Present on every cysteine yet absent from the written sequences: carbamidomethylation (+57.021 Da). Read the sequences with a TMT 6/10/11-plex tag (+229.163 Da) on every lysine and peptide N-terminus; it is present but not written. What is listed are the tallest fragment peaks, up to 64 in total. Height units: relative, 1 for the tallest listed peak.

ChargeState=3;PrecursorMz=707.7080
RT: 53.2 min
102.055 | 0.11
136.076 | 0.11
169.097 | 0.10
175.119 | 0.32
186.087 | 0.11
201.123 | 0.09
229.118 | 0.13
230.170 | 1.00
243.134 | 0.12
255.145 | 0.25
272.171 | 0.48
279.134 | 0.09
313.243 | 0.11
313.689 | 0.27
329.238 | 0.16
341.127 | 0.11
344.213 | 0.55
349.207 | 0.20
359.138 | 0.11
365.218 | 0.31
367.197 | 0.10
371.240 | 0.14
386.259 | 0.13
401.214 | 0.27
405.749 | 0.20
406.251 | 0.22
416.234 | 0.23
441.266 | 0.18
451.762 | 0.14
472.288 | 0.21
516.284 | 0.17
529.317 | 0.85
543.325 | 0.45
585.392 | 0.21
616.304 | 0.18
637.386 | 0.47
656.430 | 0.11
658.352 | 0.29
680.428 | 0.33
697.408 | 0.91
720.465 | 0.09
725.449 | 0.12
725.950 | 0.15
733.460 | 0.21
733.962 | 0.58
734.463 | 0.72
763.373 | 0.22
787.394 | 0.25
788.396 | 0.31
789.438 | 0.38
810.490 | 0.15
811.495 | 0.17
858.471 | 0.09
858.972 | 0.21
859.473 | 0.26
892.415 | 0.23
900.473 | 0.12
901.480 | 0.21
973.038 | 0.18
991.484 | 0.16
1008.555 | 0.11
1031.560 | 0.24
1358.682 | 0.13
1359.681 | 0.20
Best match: VPFTDIEVVEFSQPER [0.80]; else VPFTDIEVVEFSQEPR [0.10]
The peaks leave doubt about the order of one residue pair.
Measured neutral mass: 2120.102 Da
Peak identities (first sequence):
mz,ion
102.055,immonium E
175.119,y1
230.170,cleaved tag
329.238,b1
401.214,y3
616.304,y5
763.373,y6
789.438,b5
892.415,y7
991.484,y8
1031.560,b7
Probably co-isolated: DALPALANLKPTCVLEDATVPR (4+), giving y2 272.171, y3 371.240, b2 416.234, y4 472.288, b3 529.317, y5 543.325, y6 658.352, b5 697.408, y7 787.394, b6 810.490, y8 900.473

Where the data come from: The sample was sourced from Oceanidesulfovibrio marinus. The sample: run type: fraction series; strain: CS1; material: cells. Digestion of the proteins employed trypsin. Instrument = Q Exactive Plus; fragmentation = HCD.